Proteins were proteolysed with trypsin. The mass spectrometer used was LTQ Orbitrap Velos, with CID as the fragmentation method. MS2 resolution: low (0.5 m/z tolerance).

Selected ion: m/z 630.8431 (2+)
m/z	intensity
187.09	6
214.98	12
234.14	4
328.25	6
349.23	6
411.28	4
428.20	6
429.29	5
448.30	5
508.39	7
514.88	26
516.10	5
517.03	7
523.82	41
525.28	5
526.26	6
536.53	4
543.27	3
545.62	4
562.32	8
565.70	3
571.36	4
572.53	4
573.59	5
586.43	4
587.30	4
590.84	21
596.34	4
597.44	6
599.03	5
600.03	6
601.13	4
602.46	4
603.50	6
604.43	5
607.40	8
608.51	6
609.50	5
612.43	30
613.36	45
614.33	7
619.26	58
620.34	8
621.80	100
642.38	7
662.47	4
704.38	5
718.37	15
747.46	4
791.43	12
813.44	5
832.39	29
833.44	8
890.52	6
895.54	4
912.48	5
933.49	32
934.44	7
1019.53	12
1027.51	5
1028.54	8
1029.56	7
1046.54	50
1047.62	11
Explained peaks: prec-H2O 2+ at 621.80; y6 at 619.26; y10 at 1046.54; y10 2+ at 523.82; y9 at 933.49; y8 at 832.39; y10-H2O 2+ at 514.88; y7 at 718.37; b2 at 214.98; y10 M+1 at 1047.62; y10-H2O at 1028.54; y6 M+1 at 620.34; y8 M+1 at 833.44; y5 at 562.32; y9 M+1 at 934.44; b6 at 642.38; b3 at 328.25; a2 at 187.09; b5-NH3 at 526.26; y3 at 349.23; b9 at 912.48; b5-H2O at 525.28; y4 at 448.30; b10 at 1027.51; b8 at 813.44; b4 at 429.29; b9-NH3 at 895.54; b4-H2O at 411.28; y2 at 234.14; b5 at 543.27
Top candidate: TILTNVGNVDSK
Confidence: 99%
Next best: -
Calculated monoisotopic mass: 1259.6721 Da
Precursor error: -0.4 ppm
Matched intensity: 65%
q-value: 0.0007
Residues the ladder does not order: T1-I2, S11-K12